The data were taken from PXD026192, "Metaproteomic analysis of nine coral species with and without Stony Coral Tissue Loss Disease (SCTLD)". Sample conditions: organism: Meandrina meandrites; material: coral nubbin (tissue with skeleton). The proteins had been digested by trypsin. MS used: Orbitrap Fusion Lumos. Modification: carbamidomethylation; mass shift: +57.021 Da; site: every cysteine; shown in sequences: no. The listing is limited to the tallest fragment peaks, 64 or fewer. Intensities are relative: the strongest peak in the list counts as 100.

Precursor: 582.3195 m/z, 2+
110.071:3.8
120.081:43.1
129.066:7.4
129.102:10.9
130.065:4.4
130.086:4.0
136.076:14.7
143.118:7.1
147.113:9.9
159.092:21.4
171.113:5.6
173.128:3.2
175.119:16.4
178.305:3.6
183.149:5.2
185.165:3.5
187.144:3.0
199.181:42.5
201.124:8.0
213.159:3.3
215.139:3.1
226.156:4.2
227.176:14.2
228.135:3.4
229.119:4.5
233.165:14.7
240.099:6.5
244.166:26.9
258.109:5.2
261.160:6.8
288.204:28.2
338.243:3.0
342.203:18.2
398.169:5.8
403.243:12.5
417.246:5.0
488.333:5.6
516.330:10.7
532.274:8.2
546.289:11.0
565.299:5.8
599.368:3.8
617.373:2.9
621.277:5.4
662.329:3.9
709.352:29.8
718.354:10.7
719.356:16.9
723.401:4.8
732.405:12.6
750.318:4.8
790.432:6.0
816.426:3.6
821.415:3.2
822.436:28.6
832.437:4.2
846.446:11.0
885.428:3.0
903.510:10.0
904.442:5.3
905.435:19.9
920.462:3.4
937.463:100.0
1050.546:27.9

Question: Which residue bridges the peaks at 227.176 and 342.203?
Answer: The distance between the peaks is 115.027, which fits the residue mass of aspartate (D), 115.027.

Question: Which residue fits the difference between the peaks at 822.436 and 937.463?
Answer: It works out to 115.027, which fits aspartate (D) (residue mass 115.027).

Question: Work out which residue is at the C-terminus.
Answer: That is arginine (R).

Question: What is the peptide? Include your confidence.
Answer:
1) ILDLYEELR [0.99]

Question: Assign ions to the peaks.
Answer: 136.076 = Imm-Y, 175.119 = y1, 199.181 = a2, 201.124 = int(LD-CO), 227.176 = b2, 229.119 = int(LD), 288.204 = y2, 342.203 = b3, 417.246 = y3, 546.289 = y4, 709.352 = y5, 822.436 = y6, 937.463 = y7, 1050.546 = y8

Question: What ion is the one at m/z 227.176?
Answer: The ion b2 gives the peak at m/z 227.176; it corresponds to the first 2 residues (IL), charge 1+.